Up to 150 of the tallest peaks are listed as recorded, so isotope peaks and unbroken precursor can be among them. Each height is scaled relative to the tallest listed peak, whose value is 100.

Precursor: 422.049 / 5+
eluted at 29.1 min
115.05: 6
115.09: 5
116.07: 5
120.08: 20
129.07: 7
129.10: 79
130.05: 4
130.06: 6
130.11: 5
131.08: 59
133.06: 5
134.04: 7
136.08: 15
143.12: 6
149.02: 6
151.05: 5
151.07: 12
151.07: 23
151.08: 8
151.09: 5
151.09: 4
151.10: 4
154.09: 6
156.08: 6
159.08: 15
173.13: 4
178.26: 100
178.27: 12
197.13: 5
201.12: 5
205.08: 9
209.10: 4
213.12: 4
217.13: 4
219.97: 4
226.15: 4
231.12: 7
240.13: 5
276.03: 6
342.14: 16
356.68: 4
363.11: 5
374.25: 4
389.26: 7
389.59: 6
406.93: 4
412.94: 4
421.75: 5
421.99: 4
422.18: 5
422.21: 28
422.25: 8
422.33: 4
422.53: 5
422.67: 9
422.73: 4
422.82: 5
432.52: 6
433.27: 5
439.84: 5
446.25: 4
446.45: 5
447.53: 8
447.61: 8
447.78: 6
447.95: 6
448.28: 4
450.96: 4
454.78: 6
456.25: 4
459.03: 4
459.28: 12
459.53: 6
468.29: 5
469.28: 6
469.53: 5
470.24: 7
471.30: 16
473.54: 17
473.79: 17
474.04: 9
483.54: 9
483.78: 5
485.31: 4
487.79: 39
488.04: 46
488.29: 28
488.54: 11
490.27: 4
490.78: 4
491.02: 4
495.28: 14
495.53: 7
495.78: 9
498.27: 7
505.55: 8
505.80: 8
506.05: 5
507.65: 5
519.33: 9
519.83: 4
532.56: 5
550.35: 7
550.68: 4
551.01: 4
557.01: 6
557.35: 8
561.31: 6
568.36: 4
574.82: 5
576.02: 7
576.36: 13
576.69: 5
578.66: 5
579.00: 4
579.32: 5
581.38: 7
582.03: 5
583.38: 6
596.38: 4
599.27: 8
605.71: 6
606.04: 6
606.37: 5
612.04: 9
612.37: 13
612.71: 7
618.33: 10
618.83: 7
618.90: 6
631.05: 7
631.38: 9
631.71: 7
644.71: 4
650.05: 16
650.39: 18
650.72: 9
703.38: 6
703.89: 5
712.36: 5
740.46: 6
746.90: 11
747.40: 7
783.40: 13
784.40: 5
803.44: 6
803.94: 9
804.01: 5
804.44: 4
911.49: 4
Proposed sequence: SAGGGQKVRLLKKALEKHAD (very strong)
PTMs: none
Calculated monoisotopic mass: 2105.2069 Da
Bonds covered: 13 of 19
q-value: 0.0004
Measured neutral mass: 2105.209 Da
Residues the ladder does not order: S1-A2, G5-Q6, V8-K12
Peak identities:
mz,ion
131.08,a(2)
134.04,y(1)
159.08,b(2)
205.08,y(2)
342.14,y(3)
356.68,y(6)^2+
456.25,y(8)^2+
470.24,y(4)
507.65,y(13)^3+
550.35,y(14)^3+
550.68,y(14)^3+ isotope
551.01,y(14)^3+ 2nd isotope
599.27,y(5)
612.04,y(16)^3+
612.37,y(16)^3+ isotope
612.71,y(16)^3+ 2nd isotope
631.05,y(17)^3+
631.38,y(17)^3+ isotope
631.71,y(17)^3+ 2nd isotope
650.05,y(18)^3+
650.39,y(18)^3+ isotope
650.72,y(18)^3+ 2nd isotope
712.36,y(6)
783.40,y(7)
784.40,y(7) isotope
911.49,y(8)

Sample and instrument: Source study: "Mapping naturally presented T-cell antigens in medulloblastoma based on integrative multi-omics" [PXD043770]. Sample: Homo sapiens. Sample details: material: brain tumor tissue; clinical group: medulloblastoma; extract: HLA class II immunoprecipitation (Tü39 and L243). The peptides under study were measured in the absence of a protease digestion step. Acquisition details: instrument Orbitrap Fusion Lumos, fragmentation HCD.